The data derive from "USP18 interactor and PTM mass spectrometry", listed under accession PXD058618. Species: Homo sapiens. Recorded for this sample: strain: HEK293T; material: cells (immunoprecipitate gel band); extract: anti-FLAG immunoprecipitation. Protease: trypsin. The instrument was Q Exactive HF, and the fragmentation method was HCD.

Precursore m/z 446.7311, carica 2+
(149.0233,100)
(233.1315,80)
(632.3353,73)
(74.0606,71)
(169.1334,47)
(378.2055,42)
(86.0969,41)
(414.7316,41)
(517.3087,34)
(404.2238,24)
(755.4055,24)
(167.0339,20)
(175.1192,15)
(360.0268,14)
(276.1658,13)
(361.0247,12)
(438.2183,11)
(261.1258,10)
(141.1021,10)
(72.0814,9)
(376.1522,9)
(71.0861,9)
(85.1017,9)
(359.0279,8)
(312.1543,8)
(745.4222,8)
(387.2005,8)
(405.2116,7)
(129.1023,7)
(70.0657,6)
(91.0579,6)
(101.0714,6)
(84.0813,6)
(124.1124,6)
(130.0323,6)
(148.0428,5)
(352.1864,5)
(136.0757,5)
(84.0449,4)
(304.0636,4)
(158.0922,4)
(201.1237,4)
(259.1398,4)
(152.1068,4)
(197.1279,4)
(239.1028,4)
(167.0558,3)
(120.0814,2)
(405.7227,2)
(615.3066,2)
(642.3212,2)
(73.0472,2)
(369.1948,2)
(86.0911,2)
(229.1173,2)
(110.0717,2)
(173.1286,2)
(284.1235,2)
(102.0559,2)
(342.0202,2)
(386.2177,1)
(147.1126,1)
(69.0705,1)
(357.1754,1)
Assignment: M[+15.9949]IDIQTR (confident, 99%)
Formula: C36H65N11O13S
Calculated mass: 891.4484 Da
Backbone bonds with an ion: 6 of 6
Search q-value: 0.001
Interpreted peaks: 74.0606 imm. T, 84.0449 imm. Q-NH3, 86.0969 imm. L/I, 101.0714 imm. Q, 158.0922 y1-NH3, 175.1192 y1, 197.1279 b2-CH4SO, 233.1315 a2, 259.1398 y2-NH3, 261.1258 b2, 276.1658 y2, 312.1543 b3-CH4SO, 357.1754 int DIQ, 376.1522 b3, 386.2177 y3-H2O, 387.2005 y3-NH3, 404.2238 y3, 414.7316 precursor-CH4SO++, 438.2183 precursor-NH3++, 517.3087 y4, 615.3066 y5-NH3, 632.3353 y5, 745.4222 y6